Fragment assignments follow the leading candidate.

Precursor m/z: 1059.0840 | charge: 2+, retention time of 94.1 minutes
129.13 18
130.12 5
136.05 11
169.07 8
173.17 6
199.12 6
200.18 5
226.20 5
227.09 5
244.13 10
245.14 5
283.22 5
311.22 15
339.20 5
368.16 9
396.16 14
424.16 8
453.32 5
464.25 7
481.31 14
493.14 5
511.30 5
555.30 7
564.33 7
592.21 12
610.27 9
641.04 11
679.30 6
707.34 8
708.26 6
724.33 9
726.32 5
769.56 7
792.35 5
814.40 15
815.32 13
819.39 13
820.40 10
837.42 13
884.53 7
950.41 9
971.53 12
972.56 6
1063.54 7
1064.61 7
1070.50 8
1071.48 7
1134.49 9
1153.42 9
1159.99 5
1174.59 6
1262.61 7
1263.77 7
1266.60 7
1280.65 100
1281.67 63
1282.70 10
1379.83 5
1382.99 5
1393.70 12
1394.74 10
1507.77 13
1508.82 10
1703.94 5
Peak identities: {"y5": 555.30, "y7 +LT": 769.56, "y8 +D": 884.53, "y9 +S": 971.53, "y10 +V": 1070.50, "y12 +PL": 1280.65, "y12(2+)": 641.04, "y13 +I": 1393.70, "y14 +N": 1507.77, "y16 +PV": 1703.94, "b3 +EGG": 244.13, "b6 +LGP": 511.30, "b7 +V": 610.27, "b8 +N": 724.33, "b9 +I": 837.42, "b19(2+)": 950.41, "y1-H2O": 129.13, "y12-H2O": 1262.61, "b2-H2O": 169.07, "b4-H2O": 339.20, "b5-H2O": 396.16, "b6-H2O": 493.14, "b8-NH3": 707.34, "b9-H2O": 819.39, "b7-H2O or y11(2+)": 592.21, "y9 iso1": 972.56, "y10 iso1": 1071.48, "y12-H2O iso1": 1263.77, "y12 iso1": 1281.67, "y13 iso1": 1394.74, "y14 iso1": 1508.82}
ID: EGGLGPVNIPLVSDLTHSIAK
Assignment confidence: high, 99%
Monoisotopic mass: 2116.1528 Da
Error: +0.3 ppm
Bond coverage: 12 of 20
Neutral mass: 2116.153 Da

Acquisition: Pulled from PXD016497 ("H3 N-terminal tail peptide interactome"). The origin of the sample is Xenopus laevis. The sample: material: egg extract; extract: biotinylated H3.3 N-terminal tail peptide pull-down, streptavidin beads. Enzyme: trypsin. Mass spectrometer Orbitrap Fusion, fragmentation HCD. MS2 resolution: low (0.5 m/z tolerance).